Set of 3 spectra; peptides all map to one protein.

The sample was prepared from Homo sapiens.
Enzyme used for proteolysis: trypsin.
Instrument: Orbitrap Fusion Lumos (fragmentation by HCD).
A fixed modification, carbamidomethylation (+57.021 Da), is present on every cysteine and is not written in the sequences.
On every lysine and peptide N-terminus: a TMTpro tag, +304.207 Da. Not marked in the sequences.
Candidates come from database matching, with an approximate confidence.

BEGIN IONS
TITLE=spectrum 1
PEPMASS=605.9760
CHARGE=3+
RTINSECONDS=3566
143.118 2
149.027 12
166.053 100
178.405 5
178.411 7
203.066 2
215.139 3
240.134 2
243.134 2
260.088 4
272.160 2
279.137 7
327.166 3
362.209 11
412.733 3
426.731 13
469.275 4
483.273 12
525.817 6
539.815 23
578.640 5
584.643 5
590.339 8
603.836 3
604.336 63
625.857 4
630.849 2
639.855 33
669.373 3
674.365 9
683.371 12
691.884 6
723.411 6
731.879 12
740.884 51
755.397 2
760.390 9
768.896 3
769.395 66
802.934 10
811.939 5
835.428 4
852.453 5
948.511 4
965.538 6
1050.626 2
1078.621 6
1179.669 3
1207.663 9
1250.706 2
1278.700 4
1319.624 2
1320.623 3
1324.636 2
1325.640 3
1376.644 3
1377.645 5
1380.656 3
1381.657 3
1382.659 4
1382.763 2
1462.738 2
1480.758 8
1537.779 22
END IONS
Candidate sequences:
- RFDEILEASDGIM[Oxidation]: 99%
Peak assignments: 166.053: y1, 769.395: b11^2, 604.336: b7^2, 740.884: b10^2, 639.855: b8^2, 539.815: b6^2, 1537.779: b11, 426.731: b4^2, 731.879: b10-H2O^2, 683.371: b9^2, 483.273: b5^2, 362.209: b3^2, 760.390: b11-H2O^2, 1207.663: b7, 674.365: b9-H2O^2, 1480.758: b10, 279.137: y2, 1078.621: b6, 965.538: b5, 723.411: b3, 584.643: precursor-CH4SO^3, 852.453: b4, 948.511: b5-NH3, 1278.700: b8, 835.428: b4-NH3, 260.088: int(SDG), 215.139: y2-CH4SO, 1179.669: a7, 1050.626: a6, 243.134: int(EI), 630.849: b8-H2O^2, 1462.738: b10-H2O, 203.066: int(SD), 272.160: y3-CH4SO, 1250.706: a8

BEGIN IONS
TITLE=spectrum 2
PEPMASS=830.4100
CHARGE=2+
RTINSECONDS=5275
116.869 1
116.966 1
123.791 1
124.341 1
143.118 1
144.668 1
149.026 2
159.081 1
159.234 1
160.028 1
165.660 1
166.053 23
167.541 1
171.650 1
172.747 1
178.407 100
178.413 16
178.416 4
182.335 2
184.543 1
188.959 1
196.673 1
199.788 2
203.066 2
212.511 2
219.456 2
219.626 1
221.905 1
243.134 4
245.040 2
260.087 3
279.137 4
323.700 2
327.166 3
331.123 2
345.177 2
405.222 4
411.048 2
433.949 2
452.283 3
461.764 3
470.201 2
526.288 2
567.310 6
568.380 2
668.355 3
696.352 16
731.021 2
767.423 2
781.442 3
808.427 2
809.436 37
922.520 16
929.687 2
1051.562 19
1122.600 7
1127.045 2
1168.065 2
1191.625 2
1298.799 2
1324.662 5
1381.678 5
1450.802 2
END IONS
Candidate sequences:
- FDEILEASDGIM[Oxidation]: 99%
Peak assignments: 809.436: b4, 166.053: y1, 1051.562: b6, 922.520: b5, 696.352: b3, 1122.600: b7, 567.310: b2, 1381.678: b10, 1324.662: b9, 279.137: y2, 243.134: int(EI), 781.442: a4, 260.087: int(SDG), 452.283: b1, 668.355: a3, 1191.625: b8-H2O, 331.123: int(ASDG), 203.066: int(SD)

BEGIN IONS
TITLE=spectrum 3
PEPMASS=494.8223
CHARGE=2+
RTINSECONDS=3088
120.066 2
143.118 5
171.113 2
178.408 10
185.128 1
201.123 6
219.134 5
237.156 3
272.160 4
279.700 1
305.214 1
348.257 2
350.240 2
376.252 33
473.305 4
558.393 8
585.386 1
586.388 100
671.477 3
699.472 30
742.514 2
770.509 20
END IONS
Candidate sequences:
- APIIAVT: 99%
Peak assignments: 586.388: b3, 376.252: b1, 699.472: b4, 770.509: b5, 558.393: a3, 201.123: y2-H2O, 143.118: int(AV-CO), 219.134: y2, 272.160: y3-H2O, 473.305: b2, 671.477: a4, 348.257: a1, 171.113: int(AV), 120.066: y1, 742.514: a5, 305.214: intact tag, 185.128: int(IA)

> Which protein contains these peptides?
Pyruvate kinase PKM (PKM, P14618).

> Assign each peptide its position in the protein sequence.
RFDEILEASDGIM (279-291), FDEILEASDGIM (280-291), APIIAVT (448-454).

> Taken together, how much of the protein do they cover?
Coverage: 20 of 531 residues, 4%.